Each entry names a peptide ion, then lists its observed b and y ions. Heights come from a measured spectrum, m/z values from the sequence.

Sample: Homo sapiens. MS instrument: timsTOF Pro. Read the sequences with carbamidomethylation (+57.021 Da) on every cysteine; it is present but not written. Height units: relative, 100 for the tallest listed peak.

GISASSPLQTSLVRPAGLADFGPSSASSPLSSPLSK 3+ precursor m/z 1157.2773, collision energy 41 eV
peak_mz: 258.145 h: 6 ion: b3, peak_mz: 329.182 h: 36 ion: b4, peak_mz: 416.214 h: 100 ion: b5, peak_mz: 444.282 h: 24 ion: y4, peak_mz: 503.246 h: 73 ion: b6, peak_mz: 531.314 h: 92 ion: y5
peak_mz: 600.299 h: 16 ion: b7, peak_mz: 618.346 h: 46 ion: y6, peak_mz: 672.854 h: 51 ion: y14++, peak_mz: 699.391 h: 90 ion: b14++, peak_mz: 701.365 h: 91 ion: y15++, peak_mz: 713.383 h: 64 ion: b8
peak_mz: 774.899 h: 46 ion: y16++, peak_mz: 828.483 h: 29 ion: y8, peak_mz: 841.441 h: 57 ion: b9, peak_mz: 868.489 h: 74 ion: b18++, peak_mz: 904.007 h: 40 ion: b19++, peak_mz: 915.515 h: 16 ion: y9
peak_mz: 1037.029 h: 55 ion: y22++, peak_mz: 1063.566 h: 43 ion: b22++, peak_mz: 1073.584 h: 24 ion: y11, peak_mz: 1115.079 h: 53 ion: y23++, peak_mz: 1160.616 h: 50 ion: y12, peak_mz: 1164.613 h: 90 ion: y24++
peak_mz: 1199.124 h: 15 ion: b25++, peak_mz: 1264.671 h: 35 ion: y26++, peak_mz: 1278.159 h: 8 ion: b27++, peak_mz: 1315.195 h: 51 ion: y27++, peak_mz: 1484.293 h: 6 ion: y30++, peak_mz: 1548.790 h: 24 ion: y16
peak_mz: 1571.325 h: 63 ion: y32++, peak_mz: 1662.359 h: 52 ion: b35++

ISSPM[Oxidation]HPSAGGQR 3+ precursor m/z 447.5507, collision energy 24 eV
peak_mz: 417.220 h: 45 ion: y4, peak_mz: 527.248 h: 66 ion: y10++, peak_mz: 570.764 h: 100 ion: y11++, peak_mz: 575.290 h: 46 ion: y6, peak_mz: 672.342 h: 74 ion: y7

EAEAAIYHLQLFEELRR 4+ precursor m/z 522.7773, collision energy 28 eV
peak_mz: 545.804 h: 55 ion: y8++, peak_mz: 602.346 h: 55 ion: y9++, peak_mz: 670.875 h: 42 ion: y10++, peak_mz: 752.407 h: 96 ion: y11++, peak_mz: 808.949 h: 48 ion: y12++, peak_mz: 844.468 h: 100 ion: y13++
peak_mz: 849.458 h: 45 ion: y6, peak_mz: 1090.600 h: 34 ion: y8

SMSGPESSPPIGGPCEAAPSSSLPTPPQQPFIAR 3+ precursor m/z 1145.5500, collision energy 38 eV
peak_mz: 246.156 h: 24 ion: y2, peak_mz: 359.240 h: 33 ion: y3, peak_mz: 478.769 h: 27 ion: y8++, peak_mz: 506.309 h: 23 ion: y4, peak_mz: 527.296 h: 100 ion: y9++, peak_mz: 589.229 h: 24 ion: b6
peak_mz: 603.361 h: 56 ion: y5, peak_mz: 626.346 h: 32 ion: y11++, peak_mz: 676.261 h: 20 ion: b7, peak_mz: 682.888 h: 30 ion: y12++, peak_mz: 726.404 h: 39 ion: y13++, peak_mz: 731.420 h: 19 ion: y6
peak_mz: 763.293 h: 30 ion: b8, peak_mz: 769.920 h: 22 ion: y14++, peak_mz: 859.478 h: 9 ion: y7, peak_mz: 860.345 h: 21 ion: b9, peak_mz: 861.962 h: 37 ion: y16++, peak_mz: 897.481 h: 26 ion: y17++
peak_mz: 932.999 h: 26 ion: y18++, peak_mz: 957.398 h: 16 ion: b10, peak_mz: 1053.584 h: 42 ion: y9, peak_mz: 1070.482 h: 4 ion: b11, peak_mz: 1127.504 h: 44 ion: b12, peak_mz: 1154.573 h: 30 ion: y22++
peak_mz: 1183.084 h: 30 ion: y23++, peak_mz: 1184.525 h: 28 ion: b13, peak_mz: 1251.684 h: 20 ion: y11, peak_mz: 1288.152 h: 25 ion: y25++, peak_mz: 1336.679 h: 24 ion: y26++, peak_mz: 1625.865 h: 37 ion: y15
peak_mz: 1641.688 h: 10 ion: b17

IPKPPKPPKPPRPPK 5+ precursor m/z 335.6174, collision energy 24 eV
peak_mz: 341.218 h: 25 ion: y3, peak_mz: 428.276 h: 19 ion: b8++, peak_mz: 507.316 h: 66 ion: y9++, peak_mz: 594.372 h: 26 ion: y5, peak_mz: 691.425 h: 100 ion: y6, peak_mz: 916.573 h: 62 ion: y8

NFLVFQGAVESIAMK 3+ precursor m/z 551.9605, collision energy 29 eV
peak_mz: 262.119 h: 65 ion: b2, peak_mz: 278.153 h: 43 ion: y2, peak_mz: 349.190 h: 55 ion: y3, peak_mz: 375.203 h: 54 ion: b3, peak_mz: 462.274 h: 97 ion: y4, peak_mz: 474.271 h: 100 ion: b4
peak_mz: 517.271 h: 37 ion: y10++, peak_mz: 549.307 h: 49 ion: y5, peak_mz: 621.340 h: 39 ion: b5, peak_mz: 678.349 h: 36 ion: y6, peak_mz: 777.417 h: 70 ion: y7, peak_mz: 848.455 h: 63 ion: y8
peak_mz: 877.457 h: 15 ion: b8, peak_mz: 905.476 h: 23 ion: y9

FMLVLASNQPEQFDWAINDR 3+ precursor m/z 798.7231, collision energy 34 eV
peak_mz: 279.116 h: 30 ion: b2, peak_mz: 392.200 h: 46 ion: b3, peak_mz: 404.189 h: 48 ion: y3, peak_mz: 491.269 h: 59 ion: b4, peak_mz: 517.273 h: 60 ion: y4, peak_mz: 588.310 h: 48 ion: y5
peak_mz: 604.353 h: 31 ion: b5, peak_mz: 675.390 h: 33 ion: b6, peak_mz: 695.823 h: 100 ion: y11++, peak_mz: 759.852 h: 56 ion: y12++, peak_mz: 762.422 h: 30 ion: b7, peak_mz: 774.389 h: 77 ion: y6
peak_mz: 816.874 h: 37 ion: y13++, peak_mz: 876.465 h: 19 ion: b8, peak_mz: 889.416 h: 58 ion: y7, peak_mz: 895.908 h: 30 ion: y15++, peak_mz: 952.450 h: 54 ion: y16++, peak_mz: 1001.984 h: 30 ion: y17++
peak_mz: 1004.523 h: 42 ion: b9, peak_mz: 1036.485 h: 49 ion: y8, peak_mz: 1058.526 h: 44 ion: y18++, peak_mz: 1164.543 h: 5 ion: y9, peak_mz: 1390.639 h: 27 ion: y11, peak_mz: 1620.773 h: 19 ion: b14